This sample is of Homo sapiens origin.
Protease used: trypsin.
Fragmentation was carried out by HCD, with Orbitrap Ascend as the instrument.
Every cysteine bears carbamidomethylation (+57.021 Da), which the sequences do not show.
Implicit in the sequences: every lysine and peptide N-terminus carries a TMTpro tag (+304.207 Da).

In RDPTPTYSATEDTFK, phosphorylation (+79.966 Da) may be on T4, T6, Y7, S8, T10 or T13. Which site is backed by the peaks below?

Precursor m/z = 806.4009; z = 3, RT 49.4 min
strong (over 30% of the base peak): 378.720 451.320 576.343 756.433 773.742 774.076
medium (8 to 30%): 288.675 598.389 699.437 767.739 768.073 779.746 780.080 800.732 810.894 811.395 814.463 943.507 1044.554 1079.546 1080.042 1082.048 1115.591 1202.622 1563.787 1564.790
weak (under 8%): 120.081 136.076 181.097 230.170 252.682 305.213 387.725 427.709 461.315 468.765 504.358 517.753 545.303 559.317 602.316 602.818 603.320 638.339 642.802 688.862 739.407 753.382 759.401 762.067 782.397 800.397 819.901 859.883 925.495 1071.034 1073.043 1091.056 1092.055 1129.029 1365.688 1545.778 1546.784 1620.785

The location is T4: RDPT(+79.97)PTYSATEDTFK. b4++ at 427.709, y11++ at 782.397 and y11 at 1563.787: consistent with T4, not with T6. The evidence from b4++ at 427.709, y9 at 1365.688 and y11 at 1563.787 fits T4 and not Y7. The ions y8 at 1202.622, y9 at 1365.688 and y11 at 1563.787 fit T4 and not S8.

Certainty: confident
Annotated peaks: 120.08 [imm(F)] | 136.08 [imm(Y)] | 288.68 [b2++] | 305.21 [tag ion] | 378.72 [b4-H3PO4++] | 427.71 [b4++] | 451.32 [y1] | 461.32 [b1] | 517.75 [b6-H2O++] | 559.32 [b2-NH3] | 576.34 [b2] | 598.39 [y2] | 602.82 [b8-H3PO4++] | 603.32 [b8-H3PO4++ isotope] | 638.34 [b9-H3PO4++] | 642.80 [b8-H2O++] | 688.86 [b10-H3PO4++] | 699.44 [y3] | 753.38 [b11-H3PO4++] | 756.43 [b4-H3PO4] | 773.74 [parent-H3PO4+++] | 774.08 [parent-H3PO4+++ isotope] | 782.40 [y11++] | 800.40 [parent-H2O+++] | 800.73 [parent-NH3+++] | 810.89 [b12-H3PO4++] | 811.40 [b12-H3PO4++ isotope] | 814.46 [y4] | 859.88 [b12++] | 925.50 [y5-H2O] | 943.51 [y5] | 1044.55 [y6] | 1115.59 [y7] | 1202.62 [y8] | 1365.69 [y9] | 1545.78 [y11-H2O] | 1546.78 [y11-H2O isotope] | 1563.79 [y11] | 1564.79 [y11 isotope] | 1620.79 [b12-H3PO4]